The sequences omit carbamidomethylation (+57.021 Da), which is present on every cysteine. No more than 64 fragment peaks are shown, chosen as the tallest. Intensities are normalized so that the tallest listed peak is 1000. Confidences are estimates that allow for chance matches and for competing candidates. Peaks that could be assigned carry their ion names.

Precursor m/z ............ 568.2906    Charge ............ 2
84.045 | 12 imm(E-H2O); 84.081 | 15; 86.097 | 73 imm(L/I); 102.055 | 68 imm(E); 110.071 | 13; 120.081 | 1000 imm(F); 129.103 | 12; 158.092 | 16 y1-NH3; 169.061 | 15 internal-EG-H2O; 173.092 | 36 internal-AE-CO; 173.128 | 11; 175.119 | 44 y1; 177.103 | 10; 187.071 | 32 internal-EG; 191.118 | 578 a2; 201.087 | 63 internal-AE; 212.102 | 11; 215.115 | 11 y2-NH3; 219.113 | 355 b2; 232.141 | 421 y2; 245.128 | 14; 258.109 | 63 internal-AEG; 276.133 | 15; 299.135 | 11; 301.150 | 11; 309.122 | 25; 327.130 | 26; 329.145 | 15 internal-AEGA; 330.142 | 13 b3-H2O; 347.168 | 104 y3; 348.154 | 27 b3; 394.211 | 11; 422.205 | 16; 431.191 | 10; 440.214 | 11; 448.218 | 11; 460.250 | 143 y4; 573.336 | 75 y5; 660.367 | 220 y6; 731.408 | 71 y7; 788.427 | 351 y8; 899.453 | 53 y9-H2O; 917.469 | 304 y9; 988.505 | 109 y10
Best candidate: FAEGASLLDGR (almost certain, 99%)
Modifications: none
Precursor error: -0.3 ppm
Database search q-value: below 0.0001
Observed mass: 1134.567 Da
Order taken from the database: none

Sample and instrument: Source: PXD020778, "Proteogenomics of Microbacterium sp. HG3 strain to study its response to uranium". Sample from Microbacterium sp. Sample conditions: strain: HG3. Protein digestion was performed with trypsin. These spectra were measured on Q Exactive HF.